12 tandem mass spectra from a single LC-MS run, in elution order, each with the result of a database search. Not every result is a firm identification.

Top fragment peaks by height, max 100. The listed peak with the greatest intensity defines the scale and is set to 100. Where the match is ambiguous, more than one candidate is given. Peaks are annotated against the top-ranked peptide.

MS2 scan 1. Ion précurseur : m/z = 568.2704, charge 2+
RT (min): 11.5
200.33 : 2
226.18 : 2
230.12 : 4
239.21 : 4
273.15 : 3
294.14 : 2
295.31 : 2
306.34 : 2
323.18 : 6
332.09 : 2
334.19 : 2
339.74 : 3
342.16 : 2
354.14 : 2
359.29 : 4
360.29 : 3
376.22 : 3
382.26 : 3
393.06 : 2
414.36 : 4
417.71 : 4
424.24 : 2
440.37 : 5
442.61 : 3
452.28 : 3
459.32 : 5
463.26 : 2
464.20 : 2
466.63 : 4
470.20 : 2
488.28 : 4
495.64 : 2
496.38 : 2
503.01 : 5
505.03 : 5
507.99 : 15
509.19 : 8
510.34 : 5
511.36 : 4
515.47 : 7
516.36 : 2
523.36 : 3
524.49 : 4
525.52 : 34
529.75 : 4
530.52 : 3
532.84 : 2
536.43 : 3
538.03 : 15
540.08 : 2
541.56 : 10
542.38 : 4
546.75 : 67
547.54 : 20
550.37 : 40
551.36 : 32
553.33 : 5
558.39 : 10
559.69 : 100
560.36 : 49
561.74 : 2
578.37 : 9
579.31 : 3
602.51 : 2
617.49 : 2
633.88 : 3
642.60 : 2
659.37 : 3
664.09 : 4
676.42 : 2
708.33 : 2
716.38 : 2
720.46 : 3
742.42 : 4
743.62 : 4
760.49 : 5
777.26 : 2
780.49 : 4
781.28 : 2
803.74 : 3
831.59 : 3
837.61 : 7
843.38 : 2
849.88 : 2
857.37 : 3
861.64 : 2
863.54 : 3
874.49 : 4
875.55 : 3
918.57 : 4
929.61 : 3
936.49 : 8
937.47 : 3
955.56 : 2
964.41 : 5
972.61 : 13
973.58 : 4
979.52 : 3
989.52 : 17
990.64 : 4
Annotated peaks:
- 559.69: prec-H2O++
- 989.52: b9
- 972.61: b9-NH3
- 558.39: b5
- 578.37: y5
- 936.49: y9
- 459.32: y4-H2O
- 760.49: b7
- 990.64: b9 iso1
- 359.29: y3-NH3
- 874.49: b8
- 973.58: b9-NH3 iso1
- 780.49: y7
- 742.42: b7-H2O
- 376.22: y3
- 579.31: y5 iso1
- 659.37: b6
- 875.55: b8 iso1
- 937.47: y9 iso1
- 676.42: y6-NH3
Best hit: (carb)-RVGSDTTNDK
ID confidence: 0.80

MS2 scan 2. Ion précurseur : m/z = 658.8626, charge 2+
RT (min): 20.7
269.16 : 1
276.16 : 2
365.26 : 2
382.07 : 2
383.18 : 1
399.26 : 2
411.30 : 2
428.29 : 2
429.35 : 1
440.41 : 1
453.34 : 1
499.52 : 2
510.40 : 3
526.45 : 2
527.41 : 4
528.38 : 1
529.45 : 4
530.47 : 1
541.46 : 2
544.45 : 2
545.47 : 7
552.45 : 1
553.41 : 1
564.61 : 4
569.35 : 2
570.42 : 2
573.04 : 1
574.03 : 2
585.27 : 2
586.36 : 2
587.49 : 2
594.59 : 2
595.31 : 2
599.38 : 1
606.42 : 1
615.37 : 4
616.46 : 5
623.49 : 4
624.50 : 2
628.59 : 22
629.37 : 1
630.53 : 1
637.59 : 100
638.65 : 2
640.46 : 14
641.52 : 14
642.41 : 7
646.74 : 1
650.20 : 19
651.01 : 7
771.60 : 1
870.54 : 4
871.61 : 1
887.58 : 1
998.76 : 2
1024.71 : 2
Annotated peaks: no ion series assigned
Best hit: no peptide assigned

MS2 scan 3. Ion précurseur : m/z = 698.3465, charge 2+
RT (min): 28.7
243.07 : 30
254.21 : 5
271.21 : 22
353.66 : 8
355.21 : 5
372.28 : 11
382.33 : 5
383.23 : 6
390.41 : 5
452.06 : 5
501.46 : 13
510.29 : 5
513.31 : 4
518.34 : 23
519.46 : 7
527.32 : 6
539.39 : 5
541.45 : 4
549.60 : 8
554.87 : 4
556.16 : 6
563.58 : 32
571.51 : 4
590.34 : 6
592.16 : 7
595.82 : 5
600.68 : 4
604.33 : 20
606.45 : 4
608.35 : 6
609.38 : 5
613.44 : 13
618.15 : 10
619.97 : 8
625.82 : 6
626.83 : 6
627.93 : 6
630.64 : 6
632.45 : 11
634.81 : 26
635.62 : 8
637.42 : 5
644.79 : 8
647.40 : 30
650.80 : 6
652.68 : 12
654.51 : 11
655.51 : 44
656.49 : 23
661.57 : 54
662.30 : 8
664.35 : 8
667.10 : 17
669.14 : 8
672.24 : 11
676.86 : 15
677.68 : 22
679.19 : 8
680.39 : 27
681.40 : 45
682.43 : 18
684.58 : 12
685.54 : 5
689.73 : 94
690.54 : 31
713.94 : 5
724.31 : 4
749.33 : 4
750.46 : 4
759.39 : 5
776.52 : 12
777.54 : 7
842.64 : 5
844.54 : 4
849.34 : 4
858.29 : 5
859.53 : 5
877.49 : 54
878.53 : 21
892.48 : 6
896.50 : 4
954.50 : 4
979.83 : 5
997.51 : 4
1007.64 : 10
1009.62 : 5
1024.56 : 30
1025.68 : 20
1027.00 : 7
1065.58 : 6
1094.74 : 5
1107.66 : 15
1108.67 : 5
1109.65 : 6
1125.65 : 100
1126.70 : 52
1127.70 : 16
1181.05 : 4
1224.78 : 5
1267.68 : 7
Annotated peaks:
- 1125.65: y9
- 689.73: prec-H2O++
- 877.49: y7
- 1126.70: y9 iso1
- 563.58: y9++
- 243.07: a2
- 1024.56: y8
- 647.40: y5
- 518.34: y4
- 271.21: b2
- 1025.68: y8 iso1
- 1107.66: y9-H2O
- 776.52: y6
- 372.28: b3
- 777.54: y6 iso1
- 519.46: y4 iso1
- 254.21: b2-NH3
- 390.41: y3
- 859.53: y7-H2O
- 355.21: b3-NH3
- 759.39: y6-NH3
- 749.33: b6
Best hit: (cam)-NVTFTEEQRSK
ID confidence: 0.80

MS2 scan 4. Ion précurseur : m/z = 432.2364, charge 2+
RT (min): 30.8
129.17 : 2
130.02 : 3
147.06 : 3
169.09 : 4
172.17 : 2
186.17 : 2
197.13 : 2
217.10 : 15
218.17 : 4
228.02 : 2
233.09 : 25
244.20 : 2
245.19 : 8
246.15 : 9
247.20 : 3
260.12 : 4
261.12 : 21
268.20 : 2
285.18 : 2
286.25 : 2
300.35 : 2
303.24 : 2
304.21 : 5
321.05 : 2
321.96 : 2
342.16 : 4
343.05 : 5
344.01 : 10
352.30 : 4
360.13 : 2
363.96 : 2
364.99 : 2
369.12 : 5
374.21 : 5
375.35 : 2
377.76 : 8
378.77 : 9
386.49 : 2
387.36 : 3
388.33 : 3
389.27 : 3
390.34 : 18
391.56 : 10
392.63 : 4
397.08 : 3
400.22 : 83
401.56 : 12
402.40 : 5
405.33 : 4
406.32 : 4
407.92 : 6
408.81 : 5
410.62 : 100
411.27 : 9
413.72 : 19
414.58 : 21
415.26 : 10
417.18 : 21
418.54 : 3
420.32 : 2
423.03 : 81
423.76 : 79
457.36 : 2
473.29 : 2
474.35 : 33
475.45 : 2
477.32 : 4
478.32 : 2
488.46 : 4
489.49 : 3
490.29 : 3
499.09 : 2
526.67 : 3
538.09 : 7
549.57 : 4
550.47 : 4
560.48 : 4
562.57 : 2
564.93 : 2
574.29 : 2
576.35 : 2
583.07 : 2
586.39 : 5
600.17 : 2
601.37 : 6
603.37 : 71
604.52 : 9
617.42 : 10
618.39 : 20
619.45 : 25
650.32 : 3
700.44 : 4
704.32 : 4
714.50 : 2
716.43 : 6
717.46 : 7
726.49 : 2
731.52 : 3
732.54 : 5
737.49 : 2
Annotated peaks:
- 423.03: prec-H2O++
- 603.37: y5
- 474.35: y4
- 233.09: a2
- 261.12: b2
- 417.18: y3
- 618.39: b5
- 390.34: b3
- 604.52: y5 iso1
- 246.15: y2
- 717.46: b6
- 601.37: b5-NH3
- 716.43: y6
- 700.44: b6-NH3
- 147.06: y1
- 475.45: y4 iso1
Best hit: M(ox)LEGK(carb)VK
ID confidence: 0.85
Elemental formula: C36H66N10O12S
Monoisotopic mass: 862.4582 Da
Precursor mass error: +0.0 ppm
Matched intensity: 35%
Protein's organism: Bacillus subtilis

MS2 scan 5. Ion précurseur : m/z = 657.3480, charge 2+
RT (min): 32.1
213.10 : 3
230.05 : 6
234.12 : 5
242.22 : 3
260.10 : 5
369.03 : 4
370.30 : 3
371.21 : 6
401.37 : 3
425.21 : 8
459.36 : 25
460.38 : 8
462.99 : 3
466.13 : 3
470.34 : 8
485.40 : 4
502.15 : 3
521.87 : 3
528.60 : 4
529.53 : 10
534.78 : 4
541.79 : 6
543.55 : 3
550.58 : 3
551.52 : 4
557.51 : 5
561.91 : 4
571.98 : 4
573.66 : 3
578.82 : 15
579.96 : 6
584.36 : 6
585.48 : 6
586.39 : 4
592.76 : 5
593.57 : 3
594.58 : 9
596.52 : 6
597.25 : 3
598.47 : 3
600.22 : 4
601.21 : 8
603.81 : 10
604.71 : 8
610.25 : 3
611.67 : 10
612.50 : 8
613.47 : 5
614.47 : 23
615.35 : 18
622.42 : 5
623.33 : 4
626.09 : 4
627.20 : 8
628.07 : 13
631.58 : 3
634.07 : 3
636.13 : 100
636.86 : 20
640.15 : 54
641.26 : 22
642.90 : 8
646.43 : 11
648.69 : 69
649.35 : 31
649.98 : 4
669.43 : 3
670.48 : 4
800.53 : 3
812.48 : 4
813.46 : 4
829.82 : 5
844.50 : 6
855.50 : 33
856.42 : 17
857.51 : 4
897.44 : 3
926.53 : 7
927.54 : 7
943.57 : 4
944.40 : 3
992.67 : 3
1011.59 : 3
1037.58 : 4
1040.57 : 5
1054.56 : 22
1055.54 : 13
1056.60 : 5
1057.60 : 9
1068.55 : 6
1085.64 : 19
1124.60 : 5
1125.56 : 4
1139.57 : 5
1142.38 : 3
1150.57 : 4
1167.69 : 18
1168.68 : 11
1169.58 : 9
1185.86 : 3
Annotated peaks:
- 648.69: prec-H2O++
- 855.50: b7
- 459.36: y4
- 1054.56: b9
- 1167.69: b10
- 856.42: b7 iso1
- 578.82: y10++
- 1055.54: b9 iso1
- 1168.68: b10 iso1
- 529.53: y9++
- 1057.60: y9
- 470.34: b4
- 460.38: y4 iso1
- 844.50: y7
- 371.21: b3
- 584.36: b5
- 1040.57: y9-NH3
- 1037.58: b9-NH3
- 1150.57: b10-NH3
- 943.57: y8
- 370.30: y3-H2O
- 242.22: y2-H2O
Best hit: (carb)-NVNVNRDAQIK
ID confidence: 0.90
Elemental formula: C53H92N20O19
Monoisotopic mass: 1312.6848 Da
Precursor mass error: -2.5 ppm
Matched intensity: 32%
Protein's organism: Bacillus subtilis

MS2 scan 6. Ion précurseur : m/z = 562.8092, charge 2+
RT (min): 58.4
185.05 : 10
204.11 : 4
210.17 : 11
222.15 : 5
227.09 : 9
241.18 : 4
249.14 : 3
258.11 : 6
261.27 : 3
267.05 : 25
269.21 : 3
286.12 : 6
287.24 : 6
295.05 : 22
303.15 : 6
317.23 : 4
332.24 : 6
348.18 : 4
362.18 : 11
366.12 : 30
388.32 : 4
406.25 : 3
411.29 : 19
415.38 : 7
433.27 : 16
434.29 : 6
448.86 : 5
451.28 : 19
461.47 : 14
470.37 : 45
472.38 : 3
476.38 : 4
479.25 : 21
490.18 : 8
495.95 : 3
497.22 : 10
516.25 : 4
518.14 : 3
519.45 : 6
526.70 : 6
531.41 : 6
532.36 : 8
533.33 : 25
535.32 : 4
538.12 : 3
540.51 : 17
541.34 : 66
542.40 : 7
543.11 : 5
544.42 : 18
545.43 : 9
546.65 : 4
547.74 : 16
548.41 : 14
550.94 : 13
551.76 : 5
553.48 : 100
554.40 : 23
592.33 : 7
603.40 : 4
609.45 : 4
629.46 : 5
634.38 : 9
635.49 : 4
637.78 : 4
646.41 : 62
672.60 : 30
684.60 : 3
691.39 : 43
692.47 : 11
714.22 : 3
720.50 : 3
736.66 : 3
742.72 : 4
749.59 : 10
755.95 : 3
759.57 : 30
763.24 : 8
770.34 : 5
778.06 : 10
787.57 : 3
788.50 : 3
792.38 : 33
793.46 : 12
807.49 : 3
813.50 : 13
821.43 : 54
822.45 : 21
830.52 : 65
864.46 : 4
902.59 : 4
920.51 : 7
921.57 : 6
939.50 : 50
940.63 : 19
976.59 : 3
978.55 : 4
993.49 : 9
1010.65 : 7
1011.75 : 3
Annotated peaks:
- 553.48: prec-H2O++
- 830.52: y8
- 646.41: y6
- 759.57: y7
- 366.12: b3
- 267.05: a2
- 533.33: y5
- 295.05: b2
- 479.25: b4
- 451.28: a4
- 813.50: y8-NH3
- 362.18: y4
- 497.22: y9++
- 993.49: y9
- 592.33: b5
- 864.46: b7
- 978.55: b9
- 516.25: y5-NH3
- 348.18: b3-H2O
- 204.11: y2
- 261.27: y3
- 976.59: y9-NH3
Best hit: MYAIIK(carb)TGGK
ID confidence: 0.85
Elemental formula: C50H85N13O14S
Monoisotopic mass: 1123.6060 Da
Precursor mass error: -1.9 ppm
Matched intensity: 36%
Protein's organism: Bacillus subtilis

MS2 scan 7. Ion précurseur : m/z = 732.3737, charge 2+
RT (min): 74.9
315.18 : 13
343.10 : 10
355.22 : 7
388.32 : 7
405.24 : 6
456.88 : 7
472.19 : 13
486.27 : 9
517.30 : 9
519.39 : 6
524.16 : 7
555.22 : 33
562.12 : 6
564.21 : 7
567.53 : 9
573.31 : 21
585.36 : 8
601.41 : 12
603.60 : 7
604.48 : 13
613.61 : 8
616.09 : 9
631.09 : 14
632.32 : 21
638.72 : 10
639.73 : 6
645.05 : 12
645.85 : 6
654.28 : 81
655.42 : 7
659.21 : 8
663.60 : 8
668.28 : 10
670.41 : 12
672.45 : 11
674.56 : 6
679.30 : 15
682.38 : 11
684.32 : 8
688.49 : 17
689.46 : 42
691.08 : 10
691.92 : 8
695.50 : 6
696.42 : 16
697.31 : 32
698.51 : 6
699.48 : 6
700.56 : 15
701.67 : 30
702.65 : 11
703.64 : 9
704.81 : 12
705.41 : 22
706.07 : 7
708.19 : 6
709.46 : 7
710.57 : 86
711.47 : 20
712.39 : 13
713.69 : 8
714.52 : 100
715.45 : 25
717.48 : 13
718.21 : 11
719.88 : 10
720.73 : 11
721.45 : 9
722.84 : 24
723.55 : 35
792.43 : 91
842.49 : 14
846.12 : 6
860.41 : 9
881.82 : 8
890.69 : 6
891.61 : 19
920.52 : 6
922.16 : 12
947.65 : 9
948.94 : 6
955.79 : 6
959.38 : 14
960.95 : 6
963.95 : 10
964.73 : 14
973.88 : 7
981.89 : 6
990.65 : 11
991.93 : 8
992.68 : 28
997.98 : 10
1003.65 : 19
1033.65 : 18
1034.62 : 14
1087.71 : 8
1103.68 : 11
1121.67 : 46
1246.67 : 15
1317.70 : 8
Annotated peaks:
- 792.43: y8
- 654.28: y12++ or b5-H2O
- 1121.67: y11
- 723.55: prec-H2O++
- 555.22: b4-H2O
- 992.68: y10
- 705.41: y7
- 573.31: b4
- 891.61: y9
- 1246.67: b11
- 842.49: b7-H2O
- 315.18: a2
- 472.19: b3
- 604.48: y6
- 672.45: b5
- 343.10: b2
- 517.30: y5
- 860.41: b7
- 947.65: b8
- 1317.70: b12
- 388.32: y4
Best hit: (cam)-VWETVSTSEGIAK
ID confidence: 0.65

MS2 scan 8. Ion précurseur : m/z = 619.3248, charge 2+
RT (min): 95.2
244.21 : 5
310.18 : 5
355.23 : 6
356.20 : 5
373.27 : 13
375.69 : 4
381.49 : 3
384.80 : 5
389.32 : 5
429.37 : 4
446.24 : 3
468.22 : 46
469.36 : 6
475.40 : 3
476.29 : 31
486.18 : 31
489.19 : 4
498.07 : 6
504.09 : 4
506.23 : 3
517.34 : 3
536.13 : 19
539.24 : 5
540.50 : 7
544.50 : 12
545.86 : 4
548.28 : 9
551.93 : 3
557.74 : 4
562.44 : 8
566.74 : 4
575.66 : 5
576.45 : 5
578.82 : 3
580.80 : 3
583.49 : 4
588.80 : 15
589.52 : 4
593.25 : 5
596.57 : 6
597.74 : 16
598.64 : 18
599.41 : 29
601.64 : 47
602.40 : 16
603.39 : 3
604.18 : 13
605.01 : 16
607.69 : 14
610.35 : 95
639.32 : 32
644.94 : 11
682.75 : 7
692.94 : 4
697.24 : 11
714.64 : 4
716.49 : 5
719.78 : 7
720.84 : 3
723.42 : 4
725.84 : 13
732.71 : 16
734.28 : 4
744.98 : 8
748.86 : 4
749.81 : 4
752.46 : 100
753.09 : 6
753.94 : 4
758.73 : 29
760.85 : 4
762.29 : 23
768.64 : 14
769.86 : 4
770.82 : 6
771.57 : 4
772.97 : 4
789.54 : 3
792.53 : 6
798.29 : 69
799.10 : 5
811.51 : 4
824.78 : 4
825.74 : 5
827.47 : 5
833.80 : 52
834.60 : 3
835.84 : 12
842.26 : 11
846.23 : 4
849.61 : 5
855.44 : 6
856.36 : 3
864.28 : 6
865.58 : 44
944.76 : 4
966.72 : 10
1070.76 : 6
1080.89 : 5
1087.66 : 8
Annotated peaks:
- 752.46: y6
- 610.35: prec-H2O++
- 468.22: b4-H2O
- 865.58: y7
- 639.32: y5
- 486.18: b4
- 476.29: y4
- 599.41: b5
- 762.29: b6
- 373.27: b3
- 966.72: y8
- 355.23: b3-H2O
- 389.32: y3
- 244.21: a2
Best hit: (carb)-NNTILYSIEK
ID confidence: 0.90
Elemental formula: C54H88N14O19
Monoisotopic mass: 1236.6350 Da
Precursor mass error: +0.0 ppm
Matched intensity: 39%
Protein's organism: Bacillus subtilis

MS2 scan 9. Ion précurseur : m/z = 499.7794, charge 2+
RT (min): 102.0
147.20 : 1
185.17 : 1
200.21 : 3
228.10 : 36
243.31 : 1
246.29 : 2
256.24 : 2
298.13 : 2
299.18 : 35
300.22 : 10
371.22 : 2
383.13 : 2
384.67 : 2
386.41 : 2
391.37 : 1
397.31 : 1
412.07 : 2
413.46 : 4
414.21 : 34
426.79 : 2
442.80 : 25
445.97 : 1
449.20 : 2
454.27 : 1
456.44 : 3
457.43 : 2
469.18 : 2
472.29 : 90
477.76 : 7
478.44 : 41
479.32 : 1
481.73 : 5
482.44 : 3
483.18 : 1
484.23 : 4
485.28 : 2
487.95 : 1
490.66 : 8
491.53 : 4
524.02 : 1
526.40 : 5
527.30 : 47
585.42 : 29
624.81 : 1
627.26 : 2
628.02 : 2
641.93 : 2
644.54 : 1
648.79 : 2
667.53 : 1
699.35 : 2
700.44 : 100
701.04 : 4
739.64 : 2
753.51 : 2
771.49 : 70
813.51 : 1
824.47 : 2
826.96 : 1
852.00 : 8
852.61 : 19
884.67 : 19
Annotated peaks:
- 700.44: y6
- 472.29: y4
- 771.49: y7
- 527.30: b5
- 228.10: b2
- 299.18: b3
- 414.21: b4
- 585.42: y5
- 442.80: y8++
- 884.67: y8
- 852.61: b8
- 200.21: a2
- 246.29: y2
Best hit: (carb)-ALADLPEVK
ID confidence: 0.85
Elemental formula: C44H75N11O15
Monoisotopic mass: 997.5444 Da
Precursor mass error: -0.2 ppm
Matched intensity: 76%
Protein's organism: Bacillus subtilis

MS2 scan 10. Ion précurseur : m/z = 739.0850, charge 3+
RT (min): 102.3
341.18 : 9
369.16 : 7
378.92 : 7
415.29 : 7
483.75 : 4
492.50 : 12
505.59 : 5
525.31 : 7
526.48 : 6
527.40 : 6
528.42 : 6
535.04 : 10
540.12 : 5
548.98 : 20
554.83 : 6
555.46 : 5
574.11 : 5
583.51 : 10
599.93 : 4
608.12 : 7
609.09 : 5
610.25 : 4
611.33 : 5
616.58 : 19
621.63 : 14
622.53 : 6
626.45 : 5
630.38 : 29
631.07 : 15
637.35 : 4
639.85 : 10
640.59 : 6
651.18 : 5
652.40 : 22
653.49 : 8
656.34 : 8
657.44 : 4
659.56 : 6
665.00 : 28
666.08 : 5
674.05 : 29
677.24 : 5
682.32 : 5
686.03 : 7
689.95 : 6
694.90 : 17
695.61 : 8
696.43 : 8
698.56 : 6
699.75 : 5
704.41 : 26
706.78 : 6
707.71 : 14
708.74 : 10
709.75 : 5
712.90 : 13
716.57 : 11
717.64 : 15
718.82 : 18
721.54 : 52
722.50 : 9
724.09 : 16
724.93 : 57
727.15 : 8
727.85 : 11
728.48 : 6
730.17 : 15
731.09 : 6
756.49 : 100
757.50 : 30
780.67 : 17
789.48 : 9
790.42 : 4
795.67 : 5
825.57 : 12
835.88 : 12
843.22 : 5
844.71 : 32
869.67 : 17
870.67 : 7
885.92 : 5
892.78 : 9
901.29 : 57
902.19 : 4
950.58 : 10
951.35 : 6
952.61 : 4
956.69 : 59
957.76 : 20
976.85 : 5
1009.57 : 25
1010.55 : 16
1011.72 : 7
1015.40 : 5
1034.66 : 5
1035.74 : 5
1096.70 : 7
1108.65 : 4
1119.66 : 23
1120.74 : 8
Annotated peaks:
- 756.49: y7
- 956.69: y9
- 901.29: y15++
- 721.54: b12-H2O++
- 844.71: y14++
- 757.50: y7 iso1
- 630.38: b10++
- 674.05: b11++
- 665.00: b11-H2O++
- 1119.66: y10
- 957.76: y9 iso1
- 548.98: b9++
- 694.90: y12++
- 780.67: y13++
- 869.67: y8
- 621.63: b10-H2O++
- 492.50: b8++
- 950.58: y16++
- 1120.74: y10 iso1
- 656.34: b6
- 415.29: b4
- 1096.70: b9
- 870.67: y8 iso1
- 659.56: y6
Best hit: ADEVLQK(carb)RLYSLPNVTVVK
ID confidence: 0.85
Elemental formula: C99H167N27O30
Monoisotopic mass: 2214.2372 Da
Precursor mass error: -1.8 ppm
Matched intensity: 47%
Protein's organism: Bacillus subtilis

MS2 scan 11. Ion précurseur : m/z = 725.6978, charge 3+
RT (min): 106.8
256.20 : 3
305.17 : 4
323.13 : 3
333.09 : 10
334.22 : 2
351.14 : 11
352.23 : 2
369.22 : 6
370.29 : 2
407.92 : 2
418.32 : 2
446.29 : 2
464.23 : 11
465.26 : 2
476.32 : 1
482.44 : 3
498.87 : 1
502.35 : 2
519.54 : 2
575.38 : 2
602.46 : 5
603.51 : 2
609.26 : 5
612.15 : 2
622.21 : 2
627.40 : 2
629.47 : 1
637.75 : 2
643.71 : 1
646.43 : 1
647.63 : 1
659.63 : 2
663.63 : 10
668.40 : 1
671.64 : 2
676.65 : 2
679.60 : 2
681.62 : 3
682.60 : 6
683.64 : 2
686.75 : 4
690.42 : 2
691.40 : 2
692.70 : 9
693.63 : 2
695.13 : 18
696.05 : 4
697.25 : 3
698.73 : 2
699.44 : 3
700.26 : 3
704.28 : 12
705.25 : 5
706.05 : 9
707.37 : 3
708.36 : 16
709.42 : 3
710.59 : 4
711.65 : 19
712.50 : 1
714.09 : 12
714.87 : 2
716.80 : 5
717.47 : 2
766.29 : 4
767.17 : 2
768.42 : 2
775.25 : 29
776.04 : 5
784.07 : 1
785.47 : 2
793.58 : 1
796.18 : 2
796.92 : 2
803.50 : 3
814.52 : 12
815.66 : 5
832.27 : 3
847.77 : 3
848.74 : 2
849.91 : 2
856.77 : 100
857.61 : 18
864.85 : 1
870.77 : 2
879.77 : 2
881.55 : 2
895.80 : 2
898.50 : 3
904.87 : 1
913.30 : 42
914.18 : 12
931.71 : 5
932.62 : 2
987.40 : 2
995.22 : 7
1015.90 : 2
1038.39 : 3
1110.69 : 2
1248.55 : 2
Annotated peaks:
- 856.77: y13++
- 913.30: y14++
- 775.25: y12++
- 695.13: y11++
- 814.52: y6
- 351.14: b3
- 464.23: b4
- 333.09: b3-H2O or y2
- 663.63: y15+++
- 692.70: y16+++
- 602.46: y4
- 815.66: y6 iso1
- 699.44: y5-H2O
- 323.13: a3
- 717.47: y5
- 407.92: y6++
- 627.40: b5
- 446.29: b4-H2O
- 352.23: b3 iso1
- 603.51: y4 iso1
- 465.26: b4 iso1
Best hit: (carb)-GSYIYC(cam)PVHQLPDIRWK
ID confidence: 0.75

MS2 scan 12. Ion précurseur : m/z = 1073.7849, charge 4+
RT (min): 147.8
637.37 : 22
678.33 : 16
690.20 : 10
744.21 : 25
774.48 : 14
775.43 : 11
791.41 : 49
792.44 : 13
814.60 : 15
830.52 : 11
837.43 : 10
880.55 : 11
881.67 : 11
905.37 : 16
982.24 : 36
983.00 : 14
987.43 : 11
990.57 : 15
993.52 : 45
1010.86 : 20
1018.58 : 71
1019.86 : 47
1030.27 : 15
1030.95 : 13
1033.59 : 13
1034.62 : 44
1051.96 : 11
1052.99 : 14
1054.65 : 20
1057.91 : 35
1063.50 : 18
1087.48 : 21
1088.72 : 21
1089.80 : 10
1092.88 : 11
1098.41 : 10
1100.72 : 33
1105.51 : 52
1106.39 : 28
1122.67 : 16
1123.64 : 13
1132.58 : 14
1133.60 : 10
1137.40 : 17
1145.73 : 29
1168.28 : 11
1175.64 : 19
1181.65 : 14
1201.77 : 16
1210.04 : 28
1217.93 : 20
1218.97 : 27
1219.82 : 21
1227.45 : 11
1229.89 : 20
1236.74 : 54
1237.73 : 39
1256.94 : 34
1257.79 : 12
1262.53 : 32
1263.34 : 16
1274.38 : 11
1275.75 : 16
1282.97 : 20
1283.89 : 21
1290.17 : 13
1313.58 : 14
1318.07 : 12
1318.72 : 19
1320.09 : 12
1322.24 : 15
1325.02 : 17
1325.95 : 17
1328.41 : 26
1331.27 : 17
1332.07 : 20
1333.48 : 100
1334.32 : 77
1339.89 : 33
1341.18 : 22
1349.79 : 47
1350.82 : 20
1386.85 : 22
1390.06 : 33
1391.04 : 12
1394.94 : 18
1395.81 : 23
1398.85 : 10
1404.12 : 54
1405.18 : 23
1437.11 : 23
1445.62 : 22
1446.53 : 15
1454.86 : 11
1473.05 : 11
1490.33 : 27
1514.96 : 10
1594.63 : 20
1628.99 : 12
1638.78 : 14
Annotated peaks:
- 1333.48: y22++
- 1018.58: b9
- 1236.74: y10
- 1404.12: b25++
- 1105.51: b10
- 791.41: b6
- 1349.79: y11
- 1019.86: b27+++
- 993.52: y8 or b18++
- 1237.73: y10 iso1
- 982.24: b26+++
- 1057.91: b19++ or b28+++
- 1390.06: y23++
- 1339.89: b24++
- 1100.72: b29+++
- 1262.53: b33+++
- 1106.39: b10 iso1
- 1218.97: b22++
- 637.37: y5
- 1386.85: b13
- 1282.97: y21++
- 1350.82: y11 iso1
- 1594.63: y27++
- 905.37: b8
- 1122.67: y9
- 678.33: b5
- 814.60: b15++
- 1123.64: y9 iso1
- 792.44: b6 iso1
- 880.55: y7
- 1514.96: b14
Best hit: (carb)-DRYEAIGGISPLAQITEQQAHNLEQHLNEIQDEITFK
ID confidence: 0.35

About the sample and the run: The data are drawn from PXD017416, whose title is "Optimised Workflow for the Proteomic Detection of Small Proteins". The sample originates from Bacillus subtilis subsp. subtilis str. 168. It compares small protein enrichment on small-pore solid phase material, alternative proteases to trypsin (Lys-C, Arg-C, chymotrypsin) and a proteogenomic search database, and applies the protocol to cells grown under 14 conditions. Proteolysis was carried out with trypsin. Dissociation method: CID. Expect fragment mass errors of up to 0.5 m/z.